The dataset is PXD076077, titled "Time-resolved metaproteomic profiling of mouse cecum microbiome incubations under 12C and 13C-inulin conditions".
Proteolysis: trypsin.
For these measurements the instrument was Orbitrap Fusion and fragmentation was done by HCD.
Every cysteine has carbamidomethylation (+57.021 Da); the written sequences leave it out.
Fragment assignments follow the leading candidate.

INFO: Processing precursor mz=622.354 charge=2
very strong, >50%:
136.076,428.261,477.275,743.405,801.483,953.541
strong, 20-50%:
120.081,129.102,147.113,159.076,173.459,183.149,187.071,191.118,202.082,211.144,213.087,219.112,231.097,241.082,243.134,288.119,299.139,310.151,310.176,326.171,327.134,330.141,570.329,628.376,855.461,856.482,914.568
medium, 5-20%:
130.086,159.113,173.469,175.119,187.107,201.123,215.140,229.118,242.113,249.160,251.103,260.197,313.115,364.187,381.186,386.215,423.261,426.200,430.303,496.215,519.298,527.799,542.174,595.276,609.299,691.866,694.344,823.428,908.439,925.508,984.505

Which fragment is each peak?
147.113 (y1+), 260.197 (y2+), 430.303 (y4+), 801.483 (y8+), 914.568 (y9+), 202.082 (b2+), 330.141 (b3+), 984.505 (b10+), 129.102 (y1-H2O+), 130.086 (y1-NH3+), 570.329 (y11-NH3++), 313.115 (b3-NH3+), 426.200 (b4-NH3+)

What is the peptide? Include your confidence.
SNQLSNAVGLLK (confidence 99%)